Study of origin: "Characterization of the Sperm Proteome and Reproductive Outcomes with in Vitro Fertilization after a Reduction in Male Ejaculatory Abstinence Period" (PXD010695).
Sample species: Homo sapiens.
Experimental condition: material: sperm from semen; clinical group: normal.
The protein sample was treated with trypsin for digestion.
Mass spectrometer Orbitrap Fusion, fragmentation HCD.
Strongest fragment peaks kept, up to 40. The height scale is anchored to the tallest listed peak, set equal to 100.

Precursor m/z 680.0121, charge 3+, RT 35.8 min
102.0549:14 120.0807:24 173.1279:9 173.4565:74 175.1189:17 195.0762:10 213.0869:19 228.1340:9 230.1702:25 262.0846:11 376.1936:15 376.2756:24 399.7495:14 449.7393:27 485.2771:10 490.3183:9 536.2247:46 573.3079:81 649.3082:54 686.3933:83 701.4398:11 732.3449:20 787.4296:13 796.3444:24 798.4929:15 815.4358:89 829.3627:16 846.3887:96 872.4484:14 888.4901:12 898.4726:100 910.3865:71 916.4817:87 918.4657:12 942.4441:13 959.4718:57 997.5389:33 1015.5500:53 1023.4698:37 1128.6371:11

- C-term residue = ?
  Residue: arginine (R).

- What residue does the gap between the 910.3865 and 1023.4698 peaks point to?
  The step is 113.0833; leucine or isoleucine (L/I) has residue mass 113.0841 and matches it.

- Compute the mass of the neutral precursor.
  2037.014 Da = 3 × (m/z − 1.00728).

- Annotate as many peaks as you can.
  102.0549: immonium E; 175.1189: y1; 228.1340: int. IN; 230.1702: whole tag; 262.0846: int. NM(+15.99); 376.1936: y3; 536.2247: y4; 573.3079: b3; 649.3082: y5; 686.3933: b4; 732.3449: y6-CH4SO; 796.3444: y6; 815.4358: b5; 846.3887: y7-CH4SO; 888.4901: a6; 898.4726: b6-H2O; 910.3865: y7; 916.4817: b6; 959.4718: y8-CH4SO; 997.5389: b7-H2O; 1015.5500: b7; 1023.4698: y8; 1128.6371: b8

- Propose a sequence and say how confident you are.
  (+229.16)-IDDIETVINM(+15.99)LC(+57.02)NSR
Confidence: 99%

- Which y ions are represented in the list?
  y1, y3, y4, y5, y6, y7 and y8.

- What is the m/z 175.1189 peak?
  m/z 175.1189 is y1: the last residue (R), charge 1+.

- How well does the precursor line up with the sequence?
  The computed m/z is 680.0097; the error is therefore +3.5 ppm.